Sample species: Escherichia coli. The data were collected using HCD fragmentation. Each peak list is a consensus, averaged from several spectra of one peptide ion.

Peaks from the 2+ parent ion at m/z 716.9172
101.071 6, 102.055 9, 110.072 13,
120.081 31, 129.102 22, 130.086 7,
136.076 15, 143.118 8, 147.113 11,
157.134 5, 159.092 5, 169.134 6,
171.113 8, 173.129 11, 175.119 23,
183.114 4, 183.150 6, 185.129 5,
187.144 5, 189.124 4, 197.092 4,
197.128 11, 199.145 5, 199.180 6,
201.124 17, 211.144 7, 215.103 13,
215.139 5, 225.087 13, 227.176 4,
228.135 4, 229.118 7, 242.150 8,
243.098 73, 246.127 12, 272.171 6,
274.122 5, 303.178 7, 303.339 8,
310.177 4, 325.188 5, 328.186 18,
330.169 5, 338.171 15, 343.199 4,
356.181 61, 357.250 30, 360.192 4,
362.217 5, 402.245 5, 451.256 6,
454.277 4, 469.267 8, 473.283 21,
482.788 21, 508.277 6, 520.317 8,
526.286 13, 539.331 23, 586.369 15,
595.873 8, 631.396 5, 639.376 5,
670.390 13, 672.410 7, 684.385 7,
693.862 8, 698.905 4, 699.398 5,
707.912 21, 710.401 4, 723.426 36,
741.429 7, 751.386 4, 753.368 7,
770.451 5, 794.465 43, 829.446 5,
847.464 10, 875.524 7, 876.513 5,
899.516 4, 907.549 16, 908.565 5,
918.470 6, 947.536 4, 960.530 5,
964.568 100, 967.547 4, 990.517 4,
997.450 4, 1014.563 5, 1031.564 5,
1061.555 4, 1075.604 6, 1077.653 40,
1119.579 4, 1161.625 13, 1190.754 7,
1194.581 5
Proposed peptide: [+42.0106]-EALIGLAHIAVQR (very high, 99%)
Elemental formula: C64H109N19O18 | Calculated mass: 1431.8198 Da | Bond coverage: 12 of 12 | From protein: Octaprenyl diphosphate synthase (ispB, P0AD57) | Location: 309-321 | Order not shown by the fragments: none
Annotated peaks: 101.071 imm Q, 102.055 imm E, 110.072 imm H, 143.118 int. IG-CO, 157.134 int. AL-CO, 171.113 int. IG, 175.119 y1, 185.129 int. AL, 199.180 int. LI-CO, 215.103 a2, 225.087 b2-H2O, 227.176 int. LI, 228.135 int. VQ, 242.150 int. GLA, 243.098 b2, 303.178 y2, 328.186 a3, 338.171 b3-H2O, 356.181 b3, 362.217 y6++, 402.245 y3, 451.256 b4-H2O, 454.277 y8++, 469.267 b4, 473.283 y4, 482.788 y9++, 508.277 b5-H2O, 526.286 b5, 539.331 y10++, 586.369 y5, 595.873 y11++, 631.396 y12++, 639.376 b6, 707.912 parent-H2O++, 710.401 b7, 723.426 y6, 794.465 y7, 847.464 b8, 907.549 y8, 908.565 y8 isotope, 947.536 y9-NH3, 964.568 y9, 1077.653 y10